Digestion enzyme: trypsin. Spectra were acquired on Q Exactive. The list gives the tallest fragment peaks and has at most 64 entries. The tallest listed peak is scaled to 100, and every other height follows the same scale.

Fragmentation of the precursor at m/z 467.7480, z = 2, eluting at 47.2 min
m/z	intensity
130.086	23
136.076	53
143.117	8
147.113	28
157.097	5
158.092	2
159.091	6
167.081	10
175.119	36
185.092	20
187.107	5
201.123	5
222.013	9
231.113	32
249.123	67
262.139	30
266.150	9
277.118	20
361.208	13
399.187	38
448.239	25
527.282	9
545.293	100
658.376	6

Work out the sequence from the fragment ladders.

With m/z 467.7480 and charge 2+, the precursor has a neutral mass of 933.481 Da.

y ladder as read from the C-terminus, with water plus a proton (19.018) as the base:
y1 147.113: +128.095 = K
y2 262.139: +115.026 = D
y3 361.208: +99.069 = V
y4 448.239: +87.031 = S
y5 545.293: +97.054 = P
y6 658.376: +113.083 = L/I
Last y ion to MH+: 276.11 = a gap, perhaps E + F

Combined: (276.11 Da)LPSVDK. These steps give only the mass of each gap. Leu and Ile weigh the same, so both are written L.

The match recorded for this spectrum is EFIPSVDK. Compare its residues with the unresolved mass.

Gap 276.11 -> EF (276.111)
The whole peptide comes to 933.481 Da, against 933.481 measured.

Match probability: 0.99
Explained peaks:
m/z 130.09: y1-NH3
m/z 147.11: y1
m/z 157.10: internal PS-CO
m/z 167.08: internal PS-H2O
m/z 185.09: internal PS
m/z 187.11: internal SV
m/z 249.12: a2
m/z 262.14: y2
m/z 277.12: b2
m/z 361.21: y3
m/z 399.19: internal PSVD
m/z 448.24: y4
m/z 527.28: y5-H2O
m/z 545.29: y5
m/z 658.38: y6